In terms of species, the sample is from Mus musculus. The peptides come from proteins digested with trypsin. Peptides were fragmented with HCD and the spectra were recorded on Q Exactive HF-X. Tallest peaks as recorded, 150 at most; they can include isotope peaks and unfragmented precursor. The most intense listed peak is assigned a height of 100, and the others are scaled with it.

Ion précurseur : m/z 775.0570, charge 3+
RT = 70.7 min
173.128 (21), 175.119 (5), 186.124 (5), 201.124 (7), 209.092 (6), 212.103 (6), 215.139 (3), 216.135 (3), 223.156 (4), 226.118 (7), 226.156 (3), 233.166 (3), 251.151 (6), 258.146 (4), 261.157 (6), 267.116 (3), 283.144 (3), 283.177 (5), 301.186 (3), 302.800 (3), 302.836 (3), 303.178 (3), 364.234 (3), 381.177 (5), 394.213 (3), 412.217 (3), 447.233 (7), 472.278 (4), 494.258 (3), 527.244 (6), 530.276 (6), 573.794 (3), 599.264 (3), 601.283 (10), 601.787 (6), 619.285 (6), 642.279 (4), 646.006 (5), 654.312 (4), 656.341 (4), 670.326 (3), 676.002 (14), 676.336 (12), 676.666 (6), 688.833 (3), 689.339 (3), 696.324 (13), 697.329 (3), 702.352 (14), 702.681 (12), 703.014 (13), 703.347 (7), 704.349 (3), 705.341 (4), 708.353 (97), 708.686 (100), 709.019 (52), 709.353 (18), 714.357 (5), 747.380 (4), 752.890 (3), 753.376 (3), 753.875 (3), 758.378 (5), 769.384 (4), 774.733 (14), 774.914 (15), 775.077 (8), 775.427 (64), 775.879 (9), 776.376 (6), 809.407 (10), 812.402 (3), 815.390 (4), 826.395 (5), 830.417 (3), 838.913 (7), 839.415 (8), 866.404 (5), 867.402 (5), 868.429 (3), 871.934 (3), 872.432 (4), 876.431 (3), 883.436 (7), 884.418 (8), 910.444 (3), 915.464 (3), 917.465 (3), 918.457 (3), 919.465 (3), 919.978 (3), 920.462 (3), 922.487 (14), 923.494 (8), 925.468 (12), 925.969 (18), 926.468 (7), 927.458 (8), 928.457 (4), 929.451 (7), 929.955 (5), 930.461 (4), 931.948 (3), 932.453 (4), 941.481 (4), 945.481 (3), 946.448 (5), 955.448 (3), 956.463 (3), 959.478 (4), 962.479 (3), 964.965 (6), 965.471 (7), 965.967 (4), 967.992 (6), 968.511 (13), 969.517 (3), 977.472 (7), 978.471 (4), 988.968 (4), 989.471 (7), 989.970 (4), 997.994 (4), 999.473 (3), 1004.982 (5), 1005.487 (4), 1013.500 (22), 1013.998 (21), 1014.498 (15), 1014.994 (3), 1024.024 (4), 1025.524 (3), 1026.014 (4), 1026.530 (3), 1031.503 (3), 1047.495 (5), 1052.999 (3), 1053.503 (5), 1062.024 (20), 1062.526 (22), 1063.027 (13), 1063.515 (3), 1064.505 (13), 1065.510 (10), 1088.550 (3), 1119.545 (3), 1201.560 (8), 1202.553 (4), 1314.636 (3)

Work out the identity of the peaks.
173.13	a2
201.12	b2
261.16	y2
364.23	int. IIH
381.18	int. PPAD
447.23	y3
494.26	int. PPADI
599.26	int. PADISD
601.28	y10²⁺
601.79	y10²⁺ M+1
619.29	y5
676.00	y18³⁺
676.34	y18³⁺ M+1
676.67	y18³⁺ M+2
708.35	y19³⁺
708.69	y19³⁺ M+1
709.02	y19³⁺ M+2
709.35	y19³⁺ M+3
714.36	y12²⁺
747.38	y6
769.38	precursor-NH3³⁺
815.39	y14²⁺
871.93	y15²⁺
872.43	b17-H2O²⁺
876.43	y7
920.46	y16-H2O²⁺
929.45	y16²⁺
929.96	y16²⁺ M+1
930.46	y16²⁺ M+2
956.46	y17-NH3²⁺
964.97	y17²⁺
965.47	y17²⁺ M+1
965.97	y17²⁺ M+2
977.47	y8
978.47	y8 M+1
1004.98	y18-NH3²⁺
1005.49	y18-NH3²⁺ M+1
1013.50	y18²⁺
1014.00	y18²⁺ M+1
1014.50	y18²⁺ M+2
1014.99	y18²⁺ M+3
1047.50	y9-NH3
1053.00	y19-H2O²⁺
1053.50	y19-NH3²⁺
1062.02	y19²⁺
1062.53	y19²⁺ M+1
1063.03	y19²⁺ M+2
1064.51	y9
1065.51	y9 M+1
1201.56	y10
1202.55	y10 M+1
1314.64	y11

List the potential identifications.
SLPPADISDIIHSTEKGDWNK [firm]